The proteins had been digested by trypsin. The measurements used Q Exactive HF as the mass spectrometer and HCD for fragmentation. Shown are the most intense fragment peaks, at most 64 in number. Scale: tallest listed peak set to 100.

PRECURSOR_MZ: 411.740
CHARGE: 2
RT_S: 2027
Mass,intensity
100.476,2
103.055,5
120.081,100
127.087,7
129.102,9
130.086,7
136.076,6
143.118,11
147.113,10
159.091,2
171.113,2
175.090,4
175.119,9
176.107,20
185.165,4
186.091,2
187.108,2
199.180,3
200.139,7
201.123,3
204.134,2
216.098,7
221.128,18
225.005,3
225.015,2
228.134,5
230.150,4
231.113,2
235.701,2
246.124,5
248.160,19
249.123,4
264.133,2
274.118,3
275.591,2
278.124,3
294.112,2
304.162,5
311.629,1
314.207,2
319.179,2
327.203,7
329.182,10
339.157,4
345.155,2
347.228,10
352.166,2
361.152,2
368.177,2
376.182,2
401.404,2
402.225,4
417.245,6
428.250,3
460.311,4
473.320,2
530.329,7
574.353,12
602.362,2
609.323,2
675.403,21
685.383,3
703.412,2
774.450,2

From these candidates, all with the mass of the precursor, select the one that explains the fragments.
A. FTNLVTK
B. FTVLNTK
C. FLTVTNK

FTNLVTK, option A. Matching the b and y ions to the spectrum gives 7 for A, 5 for B and 2 for C.

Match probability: 99%
Peak annotations: y_1 = 147.113 | y_2 = 248.160 | y_3 = 347.228 | y_4 = 460.311 | y_5 = 574.353 | y_6 = 675.403 | b_2 = 249.123 | y_1-H2O = 129.102 | y_1-NH3 = 130.086 | y_2-H2O = 230.150 | b_2-H2O = 231.113 | b_3-H2O = 345.155 | a_2 = 221.128 | internal NL-CO = 200.139 | internal VT = 201.123 | internal TN = 216.098 | internal NL = 228.134 | internal LVT = 314.207 | internal NLV = 327.203 | internal TNL = 329.182 | internal TNLV = 428.250 | immonium F = 120.081
Likely interfering peptide: AVAMSATEGLKR (3+, m/z 411.89): b_2 = 171.113 | y_1 = 175.119 | y_4 = 473.320 | y_5 = 602.362 | y_6 = 703.412 | y_7 = 774.450